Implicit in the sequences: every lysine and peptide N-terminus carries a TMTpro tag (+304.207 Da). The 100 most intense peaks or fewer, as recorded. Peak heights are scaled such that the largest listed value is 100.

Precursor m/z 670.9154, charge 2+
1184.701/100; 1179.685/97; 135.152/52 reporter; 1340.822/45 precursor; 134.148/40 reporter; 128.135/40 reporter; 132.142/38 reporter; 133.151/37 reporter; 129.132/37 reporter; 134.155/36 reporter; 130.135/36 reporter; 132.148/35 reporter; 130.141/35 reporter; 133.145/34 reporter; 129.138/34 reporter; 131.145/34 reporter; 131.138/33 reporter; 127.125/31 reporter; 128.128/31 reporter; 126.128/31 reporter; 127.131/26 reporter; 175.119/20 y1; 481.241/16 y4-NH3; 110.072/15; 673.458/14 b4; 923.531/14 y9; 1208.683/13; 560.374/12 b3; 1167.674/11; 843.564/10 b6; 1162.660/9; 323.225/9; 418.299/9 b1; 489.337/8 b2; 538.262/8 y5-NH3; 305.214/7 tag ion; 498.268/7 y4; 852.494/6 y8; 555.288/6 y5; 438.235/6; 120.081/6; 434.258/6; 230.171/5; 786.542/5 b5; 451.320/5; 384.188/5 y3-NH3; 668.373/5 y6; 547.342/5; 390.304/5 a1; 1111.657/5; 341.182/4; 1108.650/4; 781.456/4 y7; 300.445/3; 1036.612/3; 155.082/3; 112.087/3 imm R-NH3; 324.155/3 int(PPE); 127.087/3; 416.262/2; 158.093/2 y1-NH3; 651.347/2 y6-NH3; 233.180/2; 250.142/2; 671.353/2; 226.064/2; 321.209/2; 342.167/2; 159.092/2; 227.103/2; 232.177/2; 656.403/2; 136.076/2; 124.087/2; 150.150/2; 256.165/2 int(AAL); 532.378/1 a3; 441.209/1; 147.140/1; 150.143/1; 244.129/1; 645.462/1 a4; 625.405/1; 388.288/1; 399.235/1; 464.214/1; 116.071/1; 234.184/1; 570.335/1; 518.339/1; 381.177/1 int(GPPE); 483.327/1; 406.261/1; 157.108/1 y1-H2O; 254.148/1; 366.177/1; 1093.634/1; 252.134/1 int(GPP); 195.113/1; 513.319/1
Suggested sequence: LAALLGPPER (prob. 99%)
Calculated mass: 1339.8148 Da; Mass error: +1.1 ppm; Share of listed intensity explained: 71%; Bond coverage: 7 of 9; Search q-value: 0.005; Protein match: UMP-CMP kinase 2, mitochondrial (CMPK2, Q5EBM0); Residues: 62-71; Precursor neutral mass: 1339.816 Da; Order not fixed by the main ion series: P7-E9

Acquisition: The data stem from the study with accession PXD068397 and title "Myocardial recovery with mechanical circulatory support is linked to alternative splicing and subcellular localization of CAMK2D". Species sampled: Homo sapiens. Protein digestion was performed with trypsin. Analysis was carried out on Q Exactive HF-X. These are deconvoluted peaks, so an ion of higher charge, the precursor included, can appear at its 1+ m/z.